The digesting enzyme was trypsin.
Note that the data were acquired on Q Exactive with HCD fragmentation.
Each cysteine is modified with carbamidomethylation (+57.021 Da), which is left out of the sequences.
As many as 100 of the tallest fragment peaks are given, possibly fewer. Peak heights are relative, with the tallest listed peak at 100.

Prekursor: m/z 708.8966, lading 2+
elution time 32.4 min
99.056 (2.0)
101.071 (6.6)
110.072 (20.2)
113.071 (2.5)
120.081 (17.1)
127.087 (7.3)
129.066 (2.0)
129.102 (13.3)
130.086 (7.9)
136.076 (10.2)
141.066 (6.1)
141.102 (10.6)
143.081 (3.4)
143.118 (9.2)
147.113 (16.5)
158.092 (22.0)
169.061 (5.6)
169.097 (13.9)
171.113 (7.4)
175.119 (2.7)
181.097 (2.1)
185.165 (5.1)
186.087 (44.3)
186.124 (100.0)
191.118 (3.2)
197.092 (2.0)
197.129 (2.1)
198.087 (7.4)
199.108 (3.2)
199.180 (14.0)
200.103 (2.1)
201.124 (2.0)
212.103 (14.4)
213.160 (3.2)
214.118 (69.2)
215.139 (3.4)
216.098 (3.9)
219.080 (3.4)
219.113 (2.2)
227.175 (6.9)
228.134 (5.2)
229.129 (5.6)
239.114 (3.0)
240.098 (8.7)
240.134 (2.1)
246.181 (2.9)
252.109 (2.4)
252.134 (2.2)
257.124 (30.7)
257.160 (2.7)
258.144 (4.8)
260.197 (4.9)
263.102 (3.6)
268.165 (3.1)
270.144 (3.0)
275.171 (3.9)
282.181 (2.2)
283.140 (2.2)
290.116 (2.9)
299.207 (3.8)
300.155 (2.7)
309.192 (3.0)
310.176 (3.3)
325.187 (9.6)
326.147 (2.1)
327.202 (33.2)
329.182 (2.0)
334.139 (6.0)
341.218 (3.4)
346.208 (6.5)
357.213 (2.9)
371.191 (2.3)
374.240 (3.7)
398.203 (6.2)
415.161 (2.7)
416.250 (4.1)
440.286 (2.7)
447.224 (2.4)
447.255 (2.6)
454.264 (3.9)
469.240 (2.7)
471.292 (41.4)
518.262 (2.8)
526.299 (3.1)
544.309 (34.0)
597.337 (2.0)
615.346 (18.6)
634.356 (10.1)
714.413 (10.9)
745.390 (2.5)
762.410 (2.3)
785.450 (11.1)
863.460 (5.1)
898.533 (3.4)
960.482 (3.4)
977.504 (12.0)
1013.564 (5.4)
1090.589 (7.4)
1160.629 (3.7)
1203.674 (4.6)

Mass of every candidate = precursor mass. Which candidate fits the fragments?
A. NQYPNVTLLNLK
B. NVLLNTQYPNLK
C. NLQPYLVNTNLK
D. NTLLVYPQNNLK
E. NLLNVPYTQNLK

It's B: NVLLNTQYPNLK.

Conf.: 99%
Matched peaks: imm. Q (101.071), y1-H2O (129.102), y1-NH3 (130.086), imm. Y (136.076), y1 (147.113), VL-CO internal (185.165), a2 (186.124), b2-NH3 (197.092), NT-H2O internal (198.087), LL-CO internal (199.180), PN internal (212.103), VL internal (213.160), b2 (214.118), NT internal (216.098), LL internal (227.175), LN internal (228.134), y2 (260.197), a3 (299.207), b3-H2O (309.192), b3-NH3 (310.176), PNL internal (325.187), b3 (327.202), LNT internal (329.182), LLN internal (341.218), y3-NH3 (357.213), y3 (374.240), b4 (440.286), y4-NH3 (454.264), y4 (471.292), y5 (634.356), y6-NH3 (745.390), y6 (762.410), y7 (863.460), y8-NH3 (960.482), y8 (977.504), y9 (1090.589), y10 (1203.674)